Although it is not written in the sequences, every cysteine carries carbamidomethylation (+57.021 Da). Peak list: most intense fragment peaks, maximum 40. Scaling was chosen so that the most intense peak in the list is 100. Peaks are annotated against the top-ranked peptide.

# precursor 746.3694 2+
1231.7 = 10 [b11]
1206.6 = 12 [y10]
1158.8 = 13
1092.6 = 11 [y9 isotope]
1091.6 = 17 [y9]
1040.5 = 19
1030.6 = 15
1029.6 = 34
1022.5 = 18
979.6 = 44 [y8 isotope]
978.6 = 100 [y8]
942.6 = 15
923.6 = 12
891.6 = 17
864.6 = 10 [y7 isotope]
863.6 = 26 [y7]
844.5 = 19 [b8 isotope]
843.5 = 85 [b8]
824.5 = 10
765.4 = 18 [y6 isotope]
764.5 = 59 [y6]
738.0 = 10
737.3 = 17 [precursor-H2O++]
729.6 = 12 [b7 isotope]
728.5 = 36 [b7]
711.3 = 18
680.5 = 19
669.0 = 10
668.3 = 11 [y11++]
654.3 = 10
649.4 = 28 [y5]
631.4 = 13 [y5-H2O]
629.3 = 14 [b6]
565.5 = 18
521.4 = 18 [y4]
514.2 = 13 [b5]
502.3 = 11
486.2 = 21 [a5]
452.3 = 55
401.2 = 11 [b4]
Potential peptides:
1. VGEDIDVDQFLNK - 99%
Modifications: none
Monoisotopic mass: 1490.7253 Da
Error: -0.7 ppm
Share of listed intensity explained: 67%
Backbone bonds with an ion: 9 of 12
Neutral mass: 1490.724 Da
Residues whose order the peaks leave open: V1-G2, F10-L11, N12-K13

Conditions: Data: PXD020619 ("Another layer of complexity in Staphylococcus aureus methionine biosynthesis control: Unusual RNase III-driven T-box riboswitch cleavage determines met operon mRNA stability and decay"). Sample organism: Staphylococcus aureus subsp. aureus str. Newman. Proteins were subjected to digestion with trypsin. Expect fragment mass errors of up to 0.5 m/z.